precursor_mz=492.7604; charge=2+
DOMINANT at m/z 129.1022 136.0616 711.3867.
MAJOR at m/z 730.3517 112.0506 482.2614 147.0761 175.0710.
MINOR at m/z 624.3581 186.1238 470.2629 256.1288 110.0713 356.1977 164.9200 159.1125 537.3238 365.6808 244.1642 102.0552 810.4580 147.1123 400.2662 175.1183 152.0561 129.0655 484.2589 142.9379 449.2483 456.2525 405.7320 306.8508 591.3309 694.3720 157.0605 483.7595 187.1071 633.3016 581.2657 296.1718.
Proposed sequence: SSVSSHRPK
Reliability: 0.90
Alternatives: none
PTMs: none
Chemical formula: C40H69N15O14
Theoretical neutral mass: 983.5148 Da
Precursor mass error: -8.7 ppm
Share of listed intensity explained: 50%
Backbone bonds with an ion: 8 of 8
Source protein: Zinc finger protein 318 (ZNF318, Q5VUA4)
Location: 8-16
Observed mass: 983.506 Da
Order not fixed by the main ion series: none
Ions assigned:
ion	m/z
y(1)+	147.1123
y(2)+	244.1642
y(3)+	400.2662
y(4)+	537.3238
y(5)+	624.3581
y(6)+	711.3867
y(6)++	356.1977
y(7)+	810.4580
y(7)++	405.7320
y(8)++	449.2483
b(2)+	175.0710
y(1)-H2O+	129.1022
b(2)-H2O+	157.0605
b(3)-H2O+	256.1288
a(2)+	147.0761
precursor-H2O++	483.7595
imm H	110.0713

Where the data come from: organism=Homo sapiens. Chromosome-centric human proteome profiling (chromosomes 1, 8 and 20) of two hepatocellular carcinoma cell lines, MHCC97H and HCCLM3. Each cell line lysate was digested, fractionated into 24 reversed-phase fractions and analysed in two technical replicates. Sample details: run type: fraction series; strain: MHCC97H; material: cells; health: hepatocellular carcinoma; method: Q Exactive, data-dependent LC-MS/MS. Fragmentation | HCD.